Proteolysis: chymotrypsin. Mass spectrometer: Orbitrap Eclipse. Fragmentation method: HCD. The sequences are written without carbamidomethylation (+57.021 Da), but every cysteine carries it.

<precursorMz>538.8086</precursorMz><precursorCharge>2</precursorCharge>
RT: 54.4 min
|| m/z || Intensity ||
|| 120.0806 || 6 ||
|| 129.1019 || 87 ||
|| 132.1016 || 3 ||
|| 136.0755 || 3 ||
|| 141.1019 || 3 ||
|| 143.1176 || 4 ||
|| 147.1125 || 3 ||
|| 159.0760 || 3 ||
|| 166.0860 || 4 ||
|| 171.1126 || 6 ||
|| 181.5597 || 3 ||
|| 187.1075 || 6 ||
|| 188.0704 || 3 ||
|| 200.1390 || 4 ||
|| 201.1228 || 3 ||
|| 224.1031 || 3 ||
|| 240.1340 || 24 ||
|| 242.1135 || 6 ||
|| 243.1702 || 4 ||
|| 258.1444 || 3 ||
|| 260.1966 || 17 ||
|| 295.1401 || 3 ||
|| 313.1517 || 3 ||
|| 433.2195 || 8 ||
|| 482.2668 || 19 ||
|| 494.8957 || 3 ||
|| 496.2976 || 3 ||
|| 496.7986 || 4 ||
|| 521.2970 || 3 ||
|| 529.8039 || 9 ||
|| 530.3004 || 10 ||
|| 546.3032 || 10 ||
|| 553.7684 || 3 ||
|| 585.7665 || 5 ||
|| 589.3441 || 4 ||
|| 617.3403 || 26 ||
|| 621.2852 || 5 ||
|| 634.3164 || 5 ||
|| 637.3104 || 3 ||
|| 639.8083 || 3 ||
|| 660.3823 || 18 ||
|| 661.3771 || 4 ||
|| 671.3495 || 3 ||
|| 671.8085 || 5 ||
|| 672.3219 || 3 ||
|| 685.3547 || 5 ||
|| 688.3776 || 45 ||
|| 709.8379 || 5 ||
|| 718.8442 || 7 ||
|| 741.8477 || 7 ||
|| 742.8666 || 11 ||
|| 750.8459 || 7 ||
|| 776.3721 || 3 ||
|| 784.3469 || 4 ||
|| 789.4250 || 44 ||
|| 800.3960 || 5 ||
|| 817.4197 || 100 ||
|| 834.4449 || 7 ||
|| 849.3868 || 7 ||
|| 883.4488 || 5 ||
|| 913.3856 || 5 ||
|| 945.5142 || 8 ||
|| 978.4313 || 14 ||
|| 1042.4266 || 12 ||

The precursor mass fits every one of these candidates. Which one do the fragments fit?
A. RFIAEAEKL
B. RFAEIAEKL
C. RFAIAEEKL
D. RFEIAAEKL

Option D.

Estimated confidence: high
Ion assignments: 817.4197: b7 | 688.3776: b6 | 789.4250: a7 | 617.3403: b5 | 660.3823: a6 | 260.1966: y2 | 546.3032: b4 | 530.3004: precursor-NH3(2+) | 529.8039: precursor-H2O(2+) | 433.2195: b3 | 945.5142: b8 | 120.0806: immonium F | 800.3960: b7-NH3 | 589.3441: a5 | 243.1702: y2-NH3 | 132.1016: y1 | 671.3495: b6-NH3